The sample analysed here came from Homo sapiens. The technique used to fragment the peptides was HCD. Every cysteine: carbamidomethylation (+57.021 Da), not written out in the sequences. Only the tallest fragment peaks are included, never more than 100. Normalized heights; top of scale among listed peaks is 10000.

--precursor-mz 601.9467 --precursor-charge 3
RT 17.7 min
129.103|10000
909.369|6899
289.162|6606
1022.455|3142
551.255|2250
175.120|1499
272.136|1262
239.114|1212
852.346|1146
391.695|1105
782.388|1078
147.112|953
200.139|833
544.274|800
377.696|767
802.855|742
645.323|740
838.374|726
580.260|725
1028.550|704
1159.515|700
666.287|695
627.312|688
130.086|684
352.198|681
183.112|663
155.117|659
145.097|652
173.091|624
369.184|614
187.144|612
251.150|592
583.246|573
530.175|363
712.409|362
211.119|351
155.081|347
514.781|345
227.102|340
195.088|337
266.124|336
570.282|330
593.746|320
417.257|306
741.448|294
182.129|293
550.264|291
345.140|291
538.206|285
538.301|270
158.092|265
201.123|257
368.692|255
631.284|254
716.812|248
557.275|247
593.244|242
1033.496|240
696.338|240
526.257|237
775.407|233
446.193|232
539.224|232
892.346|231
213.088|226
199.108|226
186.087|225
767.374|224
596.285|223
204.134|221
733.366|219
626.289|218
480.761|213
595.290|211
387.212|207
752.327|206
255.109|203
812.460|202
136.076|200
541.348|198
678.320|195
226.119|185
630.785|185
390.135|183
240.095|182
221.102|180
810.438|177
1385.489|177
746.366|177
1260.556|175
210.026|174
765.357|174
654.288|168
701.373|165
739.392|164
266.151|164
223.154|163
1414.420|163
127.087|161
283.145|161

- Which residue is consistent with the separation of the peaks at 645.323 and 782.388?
  Here the gap is 137.065, a match for histidine (H) with its residue mass of 137.059.

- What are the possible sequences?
  KATAGDTHLGGEDFDNR
Certainty: 99%

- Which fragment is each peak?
  145.10 → internal-AT-CO
155.08 → internal-AT-H2O
158.09 → y_1-NH3
173.09 → internal-AT
175.12 → y_1
182.13 → b_2-H2O
183.11 → b_2-NH3
200.14 → b_2
211.12 → internal-TH-CO
221.10 → internal-TH-H2O
223.15 → internal-HL-CO
239.11 → internal-TH
251.15 → internal-HL
272.14 → y_2-NH3
289.16 → y_2
345.14 → internal-TAGD
352.20 → internal-THL
391.70 → b_8++
526.26 → b_6-H2O
544.27 → b_6
551.26 → y_4
580.26 → y_10++
627.31 → b_7-H2O
630.79 → y_11++
631.28 → y_11++ 13C
645.32 → b_7
666.29 → y_5
716.81 → y_13++
752.33 → y_14++
765.36 → b_8-NH3
782.39 → b_8
802.86 → y_15++
838.37 → y_16++
852.35 → y_7
892.35 → y_8-NH3
909.37 → y_8
1022.46 → y_9
1159.52 → y_10
1260.56 → y_11